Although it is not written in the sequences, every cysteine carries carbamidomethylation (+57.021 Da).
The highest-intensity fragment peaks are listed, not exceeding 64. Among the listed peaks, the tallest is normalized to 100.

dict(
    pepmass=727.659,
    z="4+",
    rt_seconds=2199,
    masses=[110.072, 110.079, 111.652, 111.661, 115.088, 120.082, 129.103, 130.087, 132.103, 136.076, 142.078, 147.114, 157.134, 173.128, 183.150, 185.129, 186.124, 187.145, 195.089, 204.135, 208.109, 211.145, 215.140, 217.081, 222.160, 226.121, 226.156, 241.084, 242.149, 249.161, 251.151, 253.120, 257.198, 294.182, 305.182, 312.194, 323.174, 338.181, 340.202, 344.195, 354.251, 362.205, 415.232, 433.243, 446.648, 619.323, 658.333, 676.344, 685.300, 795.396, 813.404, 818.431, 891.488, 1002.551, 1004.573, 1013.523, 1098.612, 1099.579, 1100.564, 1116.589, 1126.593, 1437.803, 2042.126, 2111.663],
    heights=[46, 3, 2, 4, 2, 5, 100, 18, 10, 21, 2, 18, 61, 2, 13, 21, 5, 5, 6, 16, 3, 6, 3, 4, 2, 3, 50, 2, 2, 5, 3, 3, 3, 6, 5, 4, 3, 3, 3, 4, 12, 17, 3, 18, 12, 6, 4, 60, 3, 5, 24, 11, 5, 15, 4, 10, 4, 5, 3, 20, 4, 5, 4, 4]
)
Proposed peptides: {"ALTGFRNNKNPKKPLTLSLHGWAGTGK as its M+1 isotope": "good"}
Formula: C131H212N40O35
Monoisotopic mass: 2905.6039 Da
Explained intensity: 83%
Protein's organism: Homo sapiens
Matched peaks:
  147.114 y1+
  204.135 y2+
  305.182 y3+
  362.205 y4+
  433.243 y5+
  619.323 y6+
  676.344 y7+
  813.404 y8+
  1013.523 y10+
  1437.803 y14+
  185.129 b2+
  1002.551 b9+
  1116.589 b10+
  129.103 y1-H2O+
  130.087 y1-NH3+
  186.124 y2-H2O+
  344.195 y4-H2O+
  415.232 y5-H2O+
  658.333 y7-H2O+
  795.396 y8-H2O+
  1099.579 b10-NH3+
  157.134 a2+
  183.150 int(PL-CO)
  187.145 int(LT-CO)
  195.089 int(HG)
  211.145 int(PL)
  215.140 int(LT)
  226.156 int(PK)
  251.151 int(LH)
  257.198 int(KK)
  294.182 int(PLT-H2O)
  312.194 int(PLT)
  338.181 int(SLH)
  340.202 int(KNP)
  354.251 int(PKK)
  110.072 imm. H
  120.082 imm. F

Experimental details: The sample was obtained from Homo sapiens. Proteins were subjected to digestion with trypsin. Ions fragmented via HCD.